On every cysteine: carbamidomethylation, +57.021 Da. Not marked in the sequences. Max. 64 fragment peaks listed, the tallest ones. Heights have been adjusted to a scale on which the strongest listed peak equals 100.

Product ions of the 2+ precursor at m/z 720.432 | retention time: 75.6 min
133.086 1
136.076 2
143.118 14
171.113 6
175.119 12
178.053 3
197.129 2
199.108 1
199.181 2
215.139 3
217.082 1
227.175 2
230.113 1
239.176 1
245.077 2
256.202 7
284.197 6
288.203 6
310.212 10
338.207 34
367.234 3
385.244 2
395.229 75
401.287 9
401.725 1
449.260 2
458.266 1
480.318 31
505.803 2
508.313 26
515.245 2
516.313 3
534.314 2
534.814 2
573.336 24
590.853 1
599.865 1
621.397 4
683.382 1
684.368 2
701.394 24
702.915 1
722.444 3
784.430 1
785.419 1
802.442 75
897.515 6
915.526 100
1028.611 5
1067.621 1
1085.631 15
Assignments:
143.118	internal-IG-CO
171.113	internal-IG
175.119	y1
197.129	internal-LT-H2O
199.181	internal-LI-CO
215.139	internal-LT
227.175	internal-LI
230.113	internal-TQ
284.197	internal-LIG
288.203	y2
338.207	b3-NH3
385.244	internal-GILT
395.229	b4-NH3
401.287	y3
401.725	y7²⁺
449.260	y8-H2O²⁺
458.266	y8²⁺
505.803	y9-H2O²⁺
508.313	b5-NH3
516.313	y4
534.314	y10-H2O²⁺
534.814	y10-H2O²⁺ M+1
573.336	y5
590.853	y11-H2O²⁺
599.865	y11²⁺
621.397	b6-NH3
683.382	y6-H2O
684.368	y6-NH3
701.394	y6
722.444	b7-NH3
784.430	y7-H2O
785.419	y7-NH3
802.442	y7
897.515	y8-H2O
915.526	y8
1028.611	y9
1067.621	y10-H2O
1085.631	y10
Candidate: QLIGILTQGDIIR
Certainty: 0.99
Not ruled out: none close
PTMs: none
Cleavages seen: 11 of 12
Taxon: Synechocystis sp.
Residues whose order the peaks leave open: Q1-L2

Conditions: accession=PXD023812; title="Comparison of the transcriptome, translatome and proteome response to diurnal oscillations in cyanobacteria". Derived from Synechocystis sp. PCC 6803 substr. GT-I. Sample details: strain: PCC 6803 substrain GT-I; material: cells; medium: BG-11; setting: turbidostat photobioreactor, artificial day-night light regime, 7% CO2. Peptides were produced with trypsin as the protease. Instrument = Q Exactive HF; fragmentation = HCD.